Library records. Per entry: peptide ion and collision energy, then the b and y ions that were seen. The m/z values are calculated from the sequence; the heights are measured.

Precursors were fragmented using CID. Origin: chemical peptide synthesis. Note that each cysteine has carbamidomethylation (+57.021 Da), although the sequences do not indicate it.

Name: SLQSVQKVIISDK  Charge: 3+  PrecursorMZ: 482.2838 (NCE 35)
(622.864,100.0) = y11(2+);
(462.256,32.6) = y4;
(575.340,31.0) = y5;
(435.756,26.1) = b8(2+);
(558.835,19.3) = y10(2+);
(201.123,10.5) = b2;
(870.504,8.3) = b8;
(386.222,7.2) = b7(2+);
(349.172,6.8) = y3;
(492.298,5.5) = b9(2+);
(416.214,4.1) = b4;
(771.436,3.9) = b7;
(515.282,3.0) = b5;
(515.319,3.0) = y9(2+);
(674.408,3.0) = y6;
(401.755,2.9) = y7(2+);
(288.174,2.9) = y5(2+);
(548.840,2.6) = b10(2+);
(465.785,2.5) = y8(2+);
(643.341,2.2) = b6;
(329.182,1.8) = b3;
(592.356,1.8) = b11(2+);
(983.588,1.1) = b9;
(231.632,0.9) = y4(2+);
(649.869,0.7) = b12(2+);
(679.406,0.6) = y12(2+);
(262.140,0.5) = y2;
(175.090,0.5) = y3(2+);
(147.113,0.4) = y1;
(802.503,0.1) = y7;
(337.708,0.1) = y6(2+);
(1116.662,0.1) = y10;
(1096.672,0.1) = b10

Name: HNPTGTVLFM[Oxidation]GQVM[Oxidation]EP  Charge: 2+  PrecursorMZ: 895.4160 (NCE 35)
(837.884,100.0) = b15(2+);
(820.431,31.6) = b8;
(967.500,18.2) = b9;
(707.347,18.1) = b7;
(1114.535,17.9) = b10;
(970.401,17.7) = y8;
(823.332,15.2) = y7;
(1083.485,15.2) = y9;
(1398.683,14.3) = b13;
(1299.615,8.4) = b12;
(1545.719,7.6) = b14;
(676.297,5.2) = y6;
(1340.622,4.4) = y12;
(773.363,4.3) = b14(2+);
(699.845,4.0) = b13(2+);
(1538.723,3.7) = y14;
(1182.553,3.4) = y10;
(491.217,2.8) = y4;
(392.149,2.6) = y3;
(608.279,2.5) = b6;
(450.210,1.8) = b4;
(1283.601,1.6) = y11;
(619.276,1.4) = y5;
(1171.556,1.2) = b11;
(507.231,1.1) = b5;
(1674.761,0.6) = b15;
(410.719,0.4) = b8(2+);
(252.109,0.3) = b2;
(484.253,0.3) = b9(2+);
(586.282,0.3) = b11(2+);
(349.162,0.1) = b3;
(650.311,0.1) = b12(2+);
(1441.670,0.1) = y13

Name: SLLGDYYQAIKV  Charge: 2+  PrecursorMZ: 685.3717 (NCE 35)
(1124.562,100.0) = b10;
(246.181,46.6) = y2;
(585.314,37.7) = y10(2+);
(1056.536,23.4) = y9;
(1169.620,11.3) = y10;
(430.302,10.6) = y4;
(626.832,9.8) = b11(2+);
(940.441,9.0) = b8;
(649.319,8.8) = b6;
(1011.478,8.5) = b9;
(721.424,7.9) = y6;
(558.361,6.5) = y5;
(812.383,6.1) = b7;
(314.207,6.0) = b3;
(884.488,5.2) = y7;
(999.515,5.2) = y8;
(359.265,4.5) = y3;
(486.256,3.5) = b5;
(201.123,2.3) = b2;
(371.229,0.9) = b4;
(500.261,0.6) = y8(2+);
(1252.657,0.3) = b11

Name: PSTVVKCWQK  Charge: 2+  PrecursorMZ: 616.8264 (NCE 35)
(848.445,100.0) = y6;
(749.376,84.2) = y5;
(524.784,76.6) = y8(2+);
(568.300,72.9) = y9(2+);
(484.277,41.3) = b5;
(1086.540,36.2) = b9;
(385.208,31.2) = b4;
(947.513,29.4) = y7;
(1048.561,21.7) = y8;
(958.482,17.5) = b8;
(461.251,16.3) = y3;
(621.281,13.8) = y4;
(543.774,10.0) = b9(2+);
(1135.593,9.8) = y9;
(286.140,9.3) = b3;
(424.726,8.7) = y6(2+);
(275.171,7.1) = y2;
(474.260,6.3) = y7(2+);
(772.402,6.2) = b7;
(479.744,5.2) = b8(2+);
(185.092,2.7) = b2;
(375.192,1.6) = y5(2+);
(612.372,0.5) = b6;
(306.689,0.1) = b6(2+)

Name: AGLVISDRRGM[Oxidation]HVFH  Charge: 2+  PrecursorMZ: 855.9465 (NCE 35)
(528.269,100.0) = y8(2+);
(778.412,64.6) = b14(2+);
(656.361,34.4) = b7;
(1055.532,28.1) = y8;
(812.462,24.5) = b8;
(820.428,18.3) = y14(2+);
(704.878,15.6) = b13(2+);
(791.917,15.2) = y13(2+);
(743.329,11.9) = y6;
(629.299,11.0) = y10(2+);
(968.564,9.2) = b9;
(686.308,7.0) = y5;
(655.343,6.7) = b12(2+);
(539.273,5.7) = y4;
(454.302,5.4) = b5;
(341.218,4.0) = b4;
(541.334,3.7) = b6;
(1025.585,3.4) = b10;
(303.145,3.3) = y2;
(899.430,3.3) = y7;
(585.783,2.3) = y9(2+);
(402.214,2.2) = y3;
(1555.816,1.3) = b14;
(735.375,1.3) = y12(2+);
(513.296,0.9) = b10(2+);
(1309.679,0.8) = b12;
(450.219,0.5) = y7(2+)

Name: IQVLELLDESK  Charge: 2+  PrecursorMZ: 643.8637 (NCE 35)
(1045.578,100.0) = y9;
(946.509,53.1) = y8;
(242.150,28.4) = b2;
(833.425,27.6) = y7;
(478.214,23.5) = y4;
(341.218,19.3) = b3;
(704.383,16.4) = y6;
(809.513,16.2) = b7;
(591.298,13.0) = y5;
(696.429,10.5) = b6;
(583.345,8.2) = b5;
(454.302,6.0) = b4;
(587.322,5.1) = y10(2+);
(924.540,4.7) = b8;
(1053.583,4.0) = b9;
(363.187,3.3) = y3;
(234.145,3.0) = y2;
(1140.615,2.3) = b10;
(1173.636,1.9) = y10;
(523.292,0.4) = y9(2+);
(296.153,0.3) = y5(2+)

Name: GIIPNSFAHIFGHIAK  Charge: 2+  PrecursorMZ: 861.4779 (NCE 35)
(719.883,100.0) = y13(2+);
(1438.759,14.2) = y13;
(776.425,13.7) = y14(2+);
(788.425,8.1) = b15(2+);
(672.383,5.9) = y6;
(922.526,5.8) = y8;
(752.907,5.2) = b14(2+);
(993.563,5.0) = y9;
(1050.573,4.4) = b10;
(785.467,3.2) = y7;
(696.365,2.9) = b13(2+);
(1140.631,2.8) = y10;
(1197.641,2.7) = b11;
(525.314,2.3) = y5;
(1227.663,2.0) = y11;
(937.489,1.8) = b9;
(1391.722,1.5) = b13;
(1504.806,1.5) = b14;
(1341.706,1.0) = y12;
(800.430,1.0) = b8;
(614.335,1.0) = y11(2+);
(729.393,0.9) = b7;
(331.234,0.9) = y3;
(671.357,0.9) = y12(2+);
(1254.663,0.8) = b12;
(468.293,0.6) = y4;
(582.325,0.5) = b6;
(284.197,0.4) = b3;
(570.819,0.3) = y10(2+);
(599.324,0.3) = b11(2+);
(469.248,0.2) = b9(2+);
(1575.843,0.2) = b15;
(495.293,0.1) = b5;
(381.250,0.1) = b4;
(1551.843,0.1) = y14;
(461.767,0.1) = y8(2+);
(497.285,0.1) = y9(2+)

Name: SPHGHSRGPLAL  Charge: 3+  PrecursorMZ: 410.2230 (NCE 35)
(549.284,100.0) = b11(2+);
(513.765,26.0) = b10(2+);
(457.223,20.9) = b9(2+);
(522.789,9.7) = y10(2+);
(132.102,7.5) = y1;
(203.139,4.8) = y2;
(185.092,2.0) = b2;
(357.219,2.0) = y7(2+);
(454.259,1.7) = y9(2+);
(380.186,1.0) = b7(2+);
(258.619,0.7) = b5(2+);
(470.297,0.6) = y5;
(571.315,0.5) = y11(2+);
(322.151,0.4) = b3;
(713.430,0.4) = y7;
(413.276,0.3) = y4;
(516.231,0.3) = b5;
(379.172,0.2) = b4;
(302.135,0.2) = b6(2+);
(425.748,0.2) = y8(2+);
(626.398,0.1) = y6;
(759.365,0.1) = b7;
(913.439,0.1) = b9;
(603.263,0.1) = b6;
(850.489,0.1) = y8;
(816.386,0.1) = b8;
(190.090,0.1) = b4(2+);
(907.511,0.1) = y9;
(161.579,0.1) = b3(2+)